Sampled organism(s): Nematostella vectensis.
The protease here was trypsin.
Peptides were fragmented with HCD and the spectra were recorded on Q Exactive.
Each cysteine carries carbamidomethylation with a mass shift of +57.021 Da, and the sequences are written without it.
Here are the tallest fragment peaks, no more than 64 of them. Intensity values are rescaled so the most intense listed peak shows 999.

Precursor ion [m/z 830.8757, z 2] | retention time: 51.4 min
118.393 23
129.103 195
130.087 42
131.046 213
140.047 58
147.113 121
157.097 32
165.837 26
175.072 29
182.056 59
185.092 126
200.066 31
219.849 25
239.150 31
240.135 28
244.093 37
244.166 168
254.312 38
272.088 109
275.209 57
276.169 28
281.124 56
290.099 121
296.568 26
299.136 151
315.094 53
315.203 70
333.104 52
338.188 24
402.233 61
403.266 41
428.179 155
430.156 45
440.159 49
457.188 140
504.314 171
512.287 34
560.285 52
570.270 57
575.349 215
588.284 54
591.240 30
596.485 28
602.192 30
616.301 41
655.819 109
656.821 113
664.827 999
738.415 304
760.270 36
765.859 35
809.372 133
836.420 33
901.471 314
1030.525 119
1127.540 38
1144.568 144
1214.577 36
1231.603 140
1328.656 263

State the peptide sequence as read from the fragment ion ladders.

With m/z 830.8757 and charge 2+, the precursor has a neutral mass of 1659.737 Da.

We read the y series from the C-terminus, starting from water plus a proton (19.018):
y1 147.113: +128.095 = K
y2 275.209: +128.096 = K
y3 403.266: +128.057 = Q
y4 504.314: +101.048 = T
y5 575.349: +71.035 = A
y6 738.415: +163.066 = Y
y7 901.471: +163.056 = Y
y8 1030.525: +129.054 = E
y9 1144.568: +114.043 = N
y10 1231.603: +87.035 = S
y11 1328.656: +97.053 = P
Spacing between the final y ion and MH+: 332.09 = a gap of unknown composition

Reading the b ions from the N-terminus, with a proton (1.007) as the start:
b1 131.046: +130.039 = S with the terminal +43.01
b3 333.104: +202.058 = possibly A + M, or D + S (order not shown)
b4 430.156: +97.052 = P
b(n) 760.270: +330.114 = a gap of unknown composition

That gives (carb)-S{202.058}PSNEYYATQKK; these steps do not settle the rest.

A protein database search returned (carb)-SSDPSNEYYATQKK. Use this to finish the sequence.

Gap 202.058 -> SD (202.059)
The peptide's calculated mass is 1659.738 Da.

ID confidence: 85%
Assignments: {"y_1-H2O": 129.103, "y_1-NH3": 130.087, "b_1": 131.046, "y_1": 147.113, "int. PS-CO": 157.097, "int. PS": 185.092, "b_2-H2O": 200.066, "int. NE": 244.093, "y_2": 275.209, "int. PSN-H2O": 281.124, "int. PSN": 299.136, "b_3-H2O": 315.094, "b_3": 333.104, "y_3": 403.266, "int. PSNE": 428.179, "b_4": 430.156, "y_4": 504.314, "y_5": 575.349, "int. PSNEY": 591.240, "y_10++": 616.301, "y_11-H2O++": 655.819, "y_11++": 664.827, "y_6": 738.415, "b_7": 760.270, "y_13++": 765.859, "y_7": 901.471, "y_8": 1030.525, "y_9-NH3": 1127.540, "y_9": 1144.568, "y_10-NH3": 1214.577, "y_10": 1231.603, "y_11": 1328.656}